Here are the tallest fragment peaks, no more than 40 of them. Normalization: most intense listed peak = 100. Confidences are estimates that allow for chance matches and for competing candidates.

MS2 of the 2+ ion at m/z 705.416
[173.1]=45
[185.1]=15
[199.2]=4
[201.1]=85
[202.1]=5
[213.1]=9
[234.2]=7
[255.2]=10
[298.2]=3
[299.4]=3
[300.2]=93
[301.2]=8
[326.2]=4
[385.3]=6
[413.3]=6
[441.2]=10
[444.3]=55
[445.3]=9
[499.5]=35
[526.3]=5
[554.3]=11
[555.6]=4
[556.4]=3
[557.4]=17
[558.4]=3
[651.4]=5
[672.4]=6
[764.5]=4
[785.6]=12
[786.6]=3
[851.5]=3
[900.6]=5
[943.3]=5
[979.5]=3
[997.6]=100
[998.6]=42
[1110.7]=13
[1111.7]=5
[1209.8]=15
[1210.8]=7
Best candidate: TVVIPDLDLPISK
Certainty: near certain, 99%
Calculated monoisotopic mass: 1408.8177 Da; Explained intensity: 84%; Bond coverage: 9 of 12; Source protein: ATP-grasp domain-containing protein (Ccel_3257, B8I0Z0); Location: 83-95; Protein's organism: Ruminiclostridium cellulolyticum; Stretches of unproven order: T1-V2, P10-I11, S12-K13
Fragment ions: y2 +SK at 234.2; y4 +PI at 444.3; y5 +L at 557.4; y6 +D at 672.4; y7 +L at 785.6; y8 +D at 900.6; y9 +P at 997.6; y9 2+ at 499.5; y10 +I at 1110.7; y11 +V at 1209.8; b2 +TV at 201.1; b3 +V at 300.2; b4 +I at 413.3; y9-H2O at 979.5; a2 at 173.1; a4 at 385.3; y4 M+1 at 445.3; y5 M+1 at 558.4; y7 M+1 at 786.6; y9 M+1 at 998.6; y10 M+1 at 1111.7; y11 M+1 at 1210.8

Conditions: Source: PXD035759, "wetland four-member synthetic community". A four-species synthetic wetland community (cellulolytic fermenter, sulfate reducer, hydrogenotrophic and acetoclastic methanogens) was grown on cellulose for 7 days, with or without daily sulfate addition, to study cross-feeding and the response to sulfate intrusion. Sample conditions: organism: Ruminiclostridium cellulolyticum + Desulfovibrio vulgaris + Methanospirillum hungatei + Methanosaeta concilii; strain: H10 + Hildenborough + JF-1 + GP6; material: cells (quad-culture cell pellet); medium: modified VM medium with 10 g/L cellulose. The peptides come from proteins digested with trypsin. Instrument: LTQ Orbitrap Elite; fragmentation: HCD. Fragment m/z values are accurate only to about 0.5.